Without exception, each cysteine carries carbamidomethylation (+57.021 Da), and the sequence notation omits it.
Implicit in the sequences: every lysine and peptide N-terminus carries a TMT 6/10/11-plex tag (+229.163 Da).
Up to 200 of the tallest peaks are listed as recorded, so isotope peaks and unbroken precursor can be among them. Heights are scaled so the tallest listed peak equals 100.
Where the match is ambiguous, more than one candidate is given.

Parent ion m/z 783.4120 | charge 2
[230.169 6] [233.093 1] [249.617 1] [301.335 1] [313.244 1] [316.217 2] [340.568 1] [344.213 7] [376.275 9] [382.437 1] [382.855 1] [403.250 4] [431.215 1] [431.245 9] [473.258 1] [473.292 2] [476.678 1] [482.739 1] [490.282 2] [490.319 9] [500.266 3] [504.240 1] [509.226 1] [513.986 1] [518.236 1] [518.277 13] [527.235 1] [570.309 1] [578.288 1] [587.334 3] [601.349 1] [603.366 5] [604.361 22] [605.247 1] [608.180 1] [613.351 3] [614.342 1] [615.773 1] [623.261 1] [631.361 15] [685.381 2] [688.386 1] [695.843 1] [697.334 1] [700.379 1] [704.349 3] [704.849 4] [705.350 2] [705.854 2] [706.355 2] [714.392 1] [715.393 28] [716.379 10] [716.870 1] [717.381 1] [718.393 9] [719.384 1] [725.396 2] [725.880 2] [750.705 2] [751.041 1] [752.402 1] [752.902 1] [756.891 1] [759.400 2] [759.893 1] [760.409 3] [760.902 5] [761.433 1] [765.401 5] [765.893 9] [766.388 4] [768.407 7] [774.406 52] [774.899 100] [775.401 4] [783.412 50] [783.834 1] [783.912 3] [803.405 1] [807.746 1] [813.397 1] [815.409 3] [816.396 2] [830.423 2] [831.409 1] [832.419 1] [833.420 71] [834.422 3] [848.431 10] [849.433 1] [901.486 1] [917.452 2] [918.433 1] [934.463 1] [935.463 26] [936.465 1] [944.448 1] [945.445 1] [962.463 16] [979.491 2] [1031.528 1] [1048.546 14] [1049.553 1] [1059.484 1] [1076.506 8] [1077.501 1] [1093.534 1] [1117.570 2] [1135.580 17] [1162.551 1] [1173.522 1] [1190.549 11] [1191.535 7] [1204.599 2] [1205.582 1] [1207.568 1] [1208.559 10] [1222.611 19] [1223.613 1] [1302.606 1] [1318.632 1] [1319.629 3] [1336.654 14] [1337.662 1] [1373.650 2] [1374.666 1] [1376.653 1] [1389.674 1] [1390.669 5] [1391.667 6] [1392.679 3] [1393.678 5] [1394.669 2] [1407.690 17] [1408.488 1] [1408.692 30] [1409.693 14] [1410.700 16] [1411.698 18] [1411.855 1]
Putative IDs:
* NSSLSDENNK [almost certain, 99%]
PTMs: only the fixed ones
Precursor error: -0.3 ppm
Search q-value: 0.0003
Source protein: P-type sodium-transporting ATPase4 (ATP4, A0A143ZZK9)
Protein positions: 472-481
Protein's organism: Plasmodium falciparum
Observed mass: 1564.809 Da
Peak annotations: tag ion at 230.17, a1 at 316.22, b1 at 344.21, y1 at 376.28, a2 at 403.25, b2 at 431.25, y2-NH3 at 473.29, a3 at 490.28, y2 at 490.32, b3-H2O at 500.27, b3 at 518.28, y3-NH3 at 587.33, a4 at 603.37, y3 at 604.36, b4-H2O at 613.35, b4 at 631.36, b5-H2O at 700.38, y4-H2O at 715.39, y4-NH3 at 716.38, y4-NH3 iso1 at 717.38, b5 at 718.39, precursor-H2O^2 at 774.41, precursor-NH3^2 at 774.90, precursor-NH3^2 iso1 at 775.40, precursor^2 at 783.41, precursor^2 iso1 at 783.91, b6-H2O at 815.41, b6-NH3 at 816.40, y5-H2O at 830.42, y5-NH3 at 831.41, y5-NH3 iso1 at 832.42, b6 at 833.42, b6 iso1 at 834.42, y5 at 848.43, y5 iso1 at 849.43, y6-H2O at 917.45, y6-NH3 at 918.43, a7 at 934.46, y6 at 935.46, y6 iso1 at 936.47, b7-H2O at 944.45, b7-H2O iso1 at 945.45, b7 at 962.46, y7-NH3 at 1031.53, y7 at 1048.55, y7 iso1 at 1049.55, b8-NH3 at 1059.48, b8 at 1076.51, b8 iso1 at 1077.50, y8-H2O at 1117.57, y8 at 1135.58, a9 at 1162.55, b9-NH3 at 1173.52, b9 at 1190.55, y9-H2O at 1204.60, y9-NH3 at 1205.58, y9 at 1222.61, y9 iso1 at 1223.61

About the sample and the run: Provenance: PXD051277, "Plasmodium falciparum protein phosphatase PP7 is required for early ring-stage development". The analysed material came from Plasmodium falciparum 3D7. Sample details: strain: 3D7 DiCre PP7-HA:loxP; material: schizonts (saponin-lysed parasite pellet); medium: RPMI 1640 with Albumax II in human erythrocytes; extract: SMOAC phosphopeptide enrichment, basic reversed-phase fractionation; tmt channels: vehicle (DMSO) vs rapamycin-induced PP7 disruption, 5 each; fraction: fraction 4. The protease used was trypsin. Recorded with CID fragmentation (instrument: Orbitrap Eclipse).